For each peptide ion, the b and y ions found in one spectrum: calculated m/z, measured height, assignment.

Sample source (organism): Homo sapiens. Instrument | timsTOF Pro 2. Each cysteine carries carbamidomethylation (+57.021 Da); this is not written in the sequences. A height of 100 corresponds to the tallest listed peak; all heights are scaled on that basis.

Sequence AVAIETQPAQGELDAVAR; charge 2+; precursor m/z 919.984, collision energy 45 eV
<pre>
242.150; 33 b3+
246.156; 21 y2+
345.224; 19 y3+
355.234; 13 b4+
416.262; 17 y4+
484.277; 16 b5+
531.289; 18 y5+
585.324; 19 b6+
644.373; 4 y6+
713.383; 43 b7+
773.415; 14 y7+
810.436; 11 b8+
830.437; 40 y8+
881.473; 10 b9+
958.495; 17 y9+
1009.531; 20 b10+
1029.532; 9 y10+
1066.553; 12 b11+
1126.585; 100 y11+
1254.644; 15 y12+
1308.679; 10 b13+
1355.691; 12 y13+
1484.734; 14 y14+
1494.743; 2 b15+
1597.818; 5 y15+
</pre>

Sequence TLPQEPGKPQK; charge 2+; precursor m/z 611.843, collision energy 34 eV
<pre>
372.224; 32 y3+
654.393; 100 y6+
783.436; 43 y7+
911.495; 32 y8+
1008.547; 65 y9+
</pre>

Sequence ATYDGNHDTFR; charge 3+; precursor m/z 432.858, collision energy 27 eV
<pre>
338.164; 75 y5++
423.235; 58 y3+
423.696; 46 y7++
481.210; 59 y8++
538.262; 86 y4+
562.741; 91 y9++
675.321; 56 y5+
789.364; 50 y6+
846.385; 21 y7+
961.412; 100 y8+
</pre>

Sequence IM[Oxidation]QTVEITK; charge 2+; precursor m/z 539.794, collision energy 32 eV
<pre>
248.160; 87 y2+
389.185; 36 b3+
589.356; 100 y5+
690.403; 70 y6+
718.344; 39 b6+
818.462; 52 y7+
831.428; 26 b7+
932.476; 37 b8+
965.497; 36 y8+
</pre>

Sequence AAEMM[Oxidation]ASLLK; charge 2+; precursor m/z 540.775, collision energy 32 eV
<pre>
373.281; 56 y3+
460.313; 68 y4+
531.350; 48 y5+
678.385; 34 y6+
708.269; 29 b7+
809.426; 100 y7+
938.469; 51 y8+
1009.506; 43 y9+
</pre>

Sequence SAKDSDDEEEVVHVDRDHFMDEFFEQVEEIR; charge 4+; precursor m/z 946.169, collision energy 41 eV
<pre>
288.203; 84 y2+
402.198; 56 b4+
489.230; 86 b5+
546.288; 8 y4+
553.710; 91 b10++
598.801; 54 y9++
604.257; 39 b6+
645.357; 30 y5+
719.284; 47 b7+
721.307; 69 b13++
770.842; 58 b14++
773.415; 66 y6+
902.458; 47 y7+
977.369; 8 b9+
985.933; 91 y15++
1049.526; 55 y8+
1063.984; 33 y16++
1105.983; 47 b19++
1106.412; 31 b10+
1121.497; 100 y17++
1171.503; 74 b20++
1196.595; 66 y9+
1239.561; 41 y19++
1304.549; 37 b12+
1325.637; 51 y10+
1571.705; 41 y12+
</pre>

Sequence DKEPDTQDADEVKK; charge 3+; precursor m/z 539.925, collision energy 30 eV
<pre>
244.129; 25 b2+
275.208; 100 y2+
343.653; 42 b6++
373.172; 78 b3+
503.319; 50 y4+
517.262; 23 y9++
585.251; 23 b5+
618.346; 27 y5+
623.302; 24 y11++
686.299; 35 b6+
687.823; 42 y12++
689.383; 28 y6+
804.410; 33 y7+
932.468; 34 y8+
</pre>

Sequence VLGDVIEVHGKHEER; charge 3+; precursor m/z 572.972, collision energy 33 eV
<pre>
213.160; 31 b2+
270.181; 34 b3+
304.162; 36 y2+
378.193; 19 y6++
385.208; 30 b4+
433.204; 55 y3+
446.723; 36 y7++
484.277; 9 b5+
496.257; 45 y8++
560.778; 49 y9++
570.263; 48 y4+
574.327; 32 b11++
597.361; 33 b6+
617.320; 63 y10++
666.855; 47 y11++
698.358; 24 y5+
724.368; 33 y12++
726.403; 37 b7+
752.879; 99 y13++
755.379; 100 y6+
809.421; 38 y14++
892.438; 38 y7+
991.507; 32 y8+
1120.549; 47 y9+
1233.633; 40 y10+
1332.702; 28 y11+
</pre>

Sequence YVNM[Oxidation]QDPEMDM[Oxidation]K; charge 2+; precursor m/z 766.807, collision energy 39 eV
<pre>
263.139; 36 b2+
294.148; 56 y2+
377.182; 29 b3+
409.175; 86 y3+
524.217; 60 b4+
540.216; 33 y4+
652.276; 77 b5+
669.258; 38 y5+
766.311; 100 y6+
767.303; 29 b6+
881.338; 34 y7+
993.398; 72 b8+
1009.396; 38 y8+
1156.432; 51 y9+
1270.475; 26 y10+
</pre>

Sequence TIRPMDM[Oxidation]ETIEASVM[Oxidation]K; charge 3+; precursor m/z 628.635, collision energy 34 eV
<pre>
294.148; 66 y2+
371.240; 34 b3+
393.217; 79 y3+
397.210; 75 y7++
431.202; 74 b7++
480.249; 66 y4+
546.247; 56 b9++
551.286; 51 y5+
585.773; 67 y10++
599.333; 84 b5+
667.310; 83 b11++
680.328; 100 y6+
702.828; 92 b12++
714.360; 43 b6+
757.333; 36 y13++
793.412; 75 y7+
861.396; 56 b7+
894.460; 65 y8+
990.438; 45 b8+
1023.503; 43 y9+
1091.486; 28 b9+
1333.613; 80 b11+
</pre>

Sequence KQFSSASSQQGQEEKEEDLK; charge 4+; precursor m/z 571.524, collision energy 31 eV
<pre>
260.197; 44 y2+
381.206; 45 y6++
491.261; 100 b4+
504.266; 33 y4+
578.293; 58 b5+
602.788; 69 y10++
649.330; 22 b6+
666.818; 41 y11++
730.847; 55 y12++
736.362; 30 b7+
817.879; 39 y14++
853.397; 27 y15++
1019.489; 5 y8+
1204.569; 26 y10+
</pre>